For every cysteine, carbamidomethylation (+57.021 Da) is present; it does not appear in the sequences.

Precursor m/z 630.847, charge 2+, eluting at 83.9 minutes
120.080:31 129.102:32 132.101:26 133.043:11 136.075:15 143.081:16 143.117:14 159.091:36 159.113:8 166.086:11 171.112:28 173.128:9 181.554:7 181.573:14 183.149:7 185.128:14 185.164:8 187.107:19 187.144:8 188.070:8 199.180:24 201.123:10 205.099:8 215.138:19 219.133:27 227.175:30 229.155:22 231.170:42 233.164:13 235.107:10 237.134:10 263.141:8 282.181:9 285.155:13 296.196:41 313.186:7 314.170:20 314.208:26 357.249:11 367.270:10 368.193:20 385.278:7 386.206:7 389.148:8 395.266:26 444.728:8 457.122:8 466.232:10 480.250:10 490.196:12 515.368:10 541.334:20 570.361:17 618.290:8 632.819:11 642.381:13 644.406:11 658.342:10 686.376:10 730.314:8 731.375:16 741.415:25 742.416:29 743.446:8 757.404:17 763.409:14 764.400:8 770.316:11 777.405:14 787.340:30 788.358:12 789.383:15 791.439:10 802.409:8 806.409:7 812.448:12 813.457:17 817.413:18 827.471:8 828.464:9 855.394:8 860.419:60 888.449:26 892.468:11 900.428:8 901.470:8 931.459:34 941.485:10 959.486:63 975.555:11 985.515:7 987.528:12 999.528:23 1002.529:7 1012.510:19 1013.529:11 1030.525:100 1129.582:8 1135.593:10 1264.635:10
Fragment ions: 132.101 [y1 +L] | 231.170 [y2 +V] | 143.081 [b2 +AA] | 389.148 [b4 +MD] | 490.196 [b5 +T] | 618.290 [b6 +K] | 731.375 [b7 +L] | 860.419 [b8 +E] | 959.486 [b9 +V] | 480.250 [b9++] | 1030.525 [b10 +A] | 1129.582 [b11 +V] | 1012.510 [b10-H2O] | 1002.529 [a10]
Leading candidate: AAMDTKLEVAVL
Estimated confidence: firm
Other possibilities: -
Molecular formula: C55H97N13O18S
Calculated mass: 1259.6795 Da
Bonds covered: 9 of 11
Source protein: Proline dehydrogenase 1, mitochondrial (PRODH, O43272)
Residues: 271-282
Taxon: Homo sapiens
Order not shown by the fragments: M3-D4

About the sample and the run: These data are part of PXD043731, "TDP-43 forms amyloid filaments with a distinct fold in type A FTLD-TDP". The sample was prepared from Homo sapiens. The study determines cryo-EM structures of assembled TDP-43 filaments from prefrontal cortex of individuals with type A FTLD-TDP. Mass spectrometry of the sarkosyl-insoluble, pronase-treated filament fraction was used to identify post-translational modifications of assembled TDP-43. The two runs are STAGE-tip fractions of chymotryptic digests; there is no control group. Peptides were generated by digestion with chymotrypsin. Spectra were recorded on Orbitrap Eclipse using HCD fragmentation.